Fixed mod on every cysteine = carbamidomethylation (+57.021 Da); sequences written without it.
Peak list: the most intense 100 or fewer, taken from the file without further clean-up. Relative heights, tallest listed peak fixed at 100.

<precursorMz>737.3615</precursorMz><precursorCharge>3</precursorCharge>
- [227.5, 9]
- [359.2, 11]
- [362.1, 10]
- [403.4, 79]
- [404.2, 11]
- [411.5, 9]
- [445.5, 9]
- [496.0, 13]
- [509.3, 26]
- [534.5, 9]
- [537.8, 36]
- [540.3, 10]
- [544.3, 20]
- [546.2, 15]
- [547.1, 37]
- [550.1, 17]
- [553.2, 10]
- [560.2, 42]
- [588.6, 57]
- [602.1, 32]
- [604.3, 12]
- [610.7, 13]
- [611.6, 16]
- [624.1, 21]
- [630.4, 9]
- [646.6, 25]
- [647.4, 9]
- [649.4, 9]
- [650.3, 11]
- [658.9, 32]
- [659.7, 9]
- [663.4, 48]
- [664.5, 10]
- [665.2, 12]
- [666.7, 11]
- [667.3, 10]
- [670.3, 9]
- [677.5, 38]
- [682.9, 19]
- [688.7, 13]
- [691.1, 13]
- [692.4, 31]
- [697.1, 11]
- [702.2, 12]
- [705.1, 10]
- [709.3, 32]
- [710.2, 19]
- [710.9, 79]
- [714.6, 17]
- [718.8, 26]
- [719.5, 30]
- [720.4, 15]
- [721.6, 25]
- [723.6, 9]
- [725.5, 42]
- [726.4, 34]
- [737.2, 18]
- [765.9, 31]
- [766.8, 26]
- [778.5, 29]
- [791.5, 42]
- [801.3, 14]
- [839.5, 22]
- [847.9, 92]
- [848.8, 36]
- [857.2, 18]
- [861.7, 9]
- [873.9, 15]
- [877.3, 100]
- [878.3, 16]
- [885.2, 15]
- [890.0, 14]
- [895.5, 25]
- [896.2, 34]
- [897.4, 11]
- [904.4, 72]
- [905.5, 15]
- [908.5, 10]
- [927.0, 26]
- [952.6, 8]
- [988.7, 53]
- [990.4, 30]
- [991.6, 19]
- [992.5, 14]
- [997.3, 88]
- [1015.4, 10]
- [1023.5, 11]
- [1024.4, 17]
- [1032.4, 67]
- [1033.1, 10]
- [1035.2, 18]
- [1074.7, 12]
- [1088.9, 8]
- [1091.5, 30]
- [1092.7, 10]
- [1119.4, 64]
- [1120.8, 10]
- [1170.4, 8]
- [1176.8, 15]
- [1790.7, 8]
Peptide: unassigned
Neutral mass: 2209.063 Da

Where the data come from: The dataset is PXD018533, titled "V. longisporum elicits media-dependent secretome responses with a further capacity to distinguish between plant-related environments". Derived from Verticillium longisporum. The sample: strain: Vl43; material: culture supernatant (exoproteome); medium: simulated xylem medium; time: 4 days in test medium after 4 days pre-culture. Peptides were generated by digestion with trypsin. Run on LTQ Orbitrap Velos, fragmented with CID. MS2 resolution: low (0.5 m/z tolerance).